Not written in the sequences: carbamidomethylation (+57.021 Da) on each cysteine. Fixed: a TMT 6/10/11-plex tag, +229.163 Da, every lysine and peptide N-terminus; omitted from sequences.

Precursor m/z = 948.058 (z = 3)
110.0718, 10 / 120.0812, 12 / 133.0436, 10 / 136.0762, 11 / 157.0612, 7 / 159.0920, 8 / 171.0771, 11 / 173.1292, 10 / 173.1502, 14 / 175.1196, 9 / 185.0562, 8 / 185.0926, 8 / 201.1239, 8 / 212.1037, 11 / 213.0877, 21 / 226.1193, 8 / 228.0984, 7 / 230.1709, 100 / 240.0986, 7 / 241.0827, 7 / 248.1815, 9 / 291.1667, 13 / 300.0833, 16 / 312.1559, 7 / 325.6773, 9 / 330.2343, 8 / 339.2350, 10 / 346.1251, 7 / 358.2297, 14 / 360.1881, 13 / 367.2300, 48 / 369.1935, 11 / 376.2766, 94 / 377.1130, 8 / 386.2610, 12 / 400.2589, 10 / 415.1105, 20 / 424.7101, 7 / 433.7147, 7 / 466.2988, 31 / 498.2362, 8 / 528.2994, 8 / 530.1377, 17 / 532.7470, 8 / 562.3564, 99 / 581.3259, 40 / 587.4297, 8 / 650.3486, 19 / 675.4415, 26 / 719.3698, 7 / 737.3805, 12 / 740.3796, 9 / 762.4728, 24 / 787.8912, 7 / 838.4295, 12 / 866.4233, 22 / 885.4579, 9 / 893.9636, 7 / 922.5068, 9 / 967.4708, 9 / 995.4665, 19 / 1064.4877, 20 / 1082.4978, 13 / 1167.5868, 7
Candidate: HVDS[+79.9663]SEESLDS[+79.9663]DDDCSLWK - 70%; alternatively HVDSS[+79.9663]EESLDS[+79.9663]DDDCSLWK - 20%; alternatively HVDS[+79.9663]SEES[+79.9663]LDSDDDCSLWK - 10%
The peaks do not settle the modification site.
Protein match: Phosphorylated adapter RNA export protein (Phax, Q9JJT9)
Location: 53-71
Fragment ions, assuming the first: 376.28 -> y1 | 562.36 -> y2 | 675.44 -> y3 | 762.47 -> y4 | 922.51 -> y5 | 367.23 -> b1 | 466.30 -> b2 | 581.33 -> b3 | 291.17 -> b3++ | 650.35 -> b4-H3PO4 | 325.68 -> b4-H3PO4++ | 737.38 -> b5-H3PO4 | 369.19 -> b5-H3PO4++ | 866.42 -> b6-H3PO4 | 433.71 -> b6-H3PO4++ | 995.47 -> b7-H3PO4 | 498.24 -> b7-H3PO4++ | 1082.50 -> b8-H3PO4 | 339.24 -> a1 | 173.13 -> int(SL-CO) | 201.12 -> int(SL) | 346.13 -> int(SEE) | 110.07 -> immonium H | 133.04 -> immonium C(cam) | 159.09 -> immonium W | 230.17 -> intact tag

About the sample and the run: The sample material stems from Mus musculus. Islet proteins digested, TMT labeled, sequential TiO2 enrichment of phosphopeptides and formerly sialylated N-linked glycopeptides; LC-MS/MS on Orbitrap Fusion Lumos and Q Exactive HF. Sample details: strain: C57BL/6J; material: pancreatic islets.